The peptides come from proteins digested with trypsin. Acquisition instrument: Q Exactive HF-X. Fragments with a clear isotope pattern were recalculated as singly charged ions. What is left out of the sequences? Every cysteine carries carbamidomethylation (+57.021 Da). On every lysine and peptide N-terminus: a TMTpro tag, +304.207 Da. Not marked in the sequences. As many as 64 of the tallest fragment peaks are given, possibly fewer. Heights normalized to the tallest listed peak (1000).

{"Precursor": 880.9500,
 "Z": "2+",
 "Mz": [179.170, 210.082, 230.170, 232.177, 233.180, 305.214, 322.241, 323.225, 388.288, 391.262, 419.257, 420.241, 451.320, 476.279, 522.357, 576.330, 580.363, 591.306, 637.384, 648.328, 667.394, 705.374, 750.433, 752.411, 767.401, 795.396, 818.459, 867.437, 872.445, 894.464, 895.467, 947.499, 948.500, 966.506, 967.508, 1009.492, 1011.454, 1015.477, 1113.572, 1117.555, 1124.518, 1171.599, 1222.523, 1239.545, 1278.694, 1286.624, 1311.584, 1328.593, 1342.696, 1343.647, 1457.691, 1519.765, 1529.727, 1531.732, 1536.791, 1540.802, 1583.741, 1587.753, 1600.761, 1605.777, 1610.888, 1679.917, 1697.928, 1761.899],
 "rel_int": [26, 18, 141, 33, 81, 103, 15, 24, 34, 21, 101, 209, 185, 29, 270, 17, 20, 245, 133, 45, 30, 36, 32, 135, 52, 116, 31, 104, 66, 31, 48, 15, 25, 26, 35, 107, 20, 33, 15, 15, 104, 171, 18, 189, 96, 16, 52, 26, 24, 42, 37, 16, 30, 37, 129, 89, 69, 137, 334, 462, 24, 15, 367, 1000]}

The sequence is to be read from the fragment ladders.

Neutral mass 1759.885 Da (precursor m/z 880.9500, 2+).

y ladder as read from the C-terminus, with water plus a proton (19.018) as the base:
y1 451.320: +432.302 = K(+304.21)
y2 522.357: +71.037 = A
y3 637.384: +115.027 = D
y4 752.411: +115.027 = D
y5 867.437: +115.026 = D
y6 966.506: +99.069 = V
y7 1113.572: +147.066 = F
From the last y ion to the whole peptide (MH+): 647.32 = a stretch of undetermined residues

b ions in order from the N-terminus, measured from a proton (1.007):
b1 419.257: +418.250 = N with the terminal +304.21
b2 476.279: +57.022 = G
b3 591.306: +115.027 = D
b4 648.328: +57.022 = G
b5 795.396: +147.068 = F
b6 894.464: +99.068 = V
b7 1009.492: +115.028 = D
b8 1124.518: +115.026 = D
b9 1239.545: +115.027 = D
MH+ less water exceeds the last b ion by 503.34, corresponding to possibly A + K(+304.21)

With a calculated mass of 1759.887 Da, NGDGFVDDDAK is the matched peptide.

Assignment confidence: high
Ions assigned: 522.357 y(2)+ | 591.306 b(3)+ | 1239.545 b(9)+ | 451.320 y(1)+ | 752.411 y(4)+ | 637.384 y(3)+ | 795.396 b(5)+ | 1009.492 b(7)+ | 867.437 y(5)+ | 1124.518 b(8)+ | 305.214 cleaved tag | 419.257 b(1)+ | 872.445 prec-NH3++ | 767.401 a(5)+ | 648.328 b(4)+ | 894.464 b(6)+ | 476.279 b(2)+ | 966.506 y(6)+ | 948.500 y(6)-H2O+ | 391.262 a(1)+ | 1222.523 b(9)-NH3+ | 1113.572 y(7)+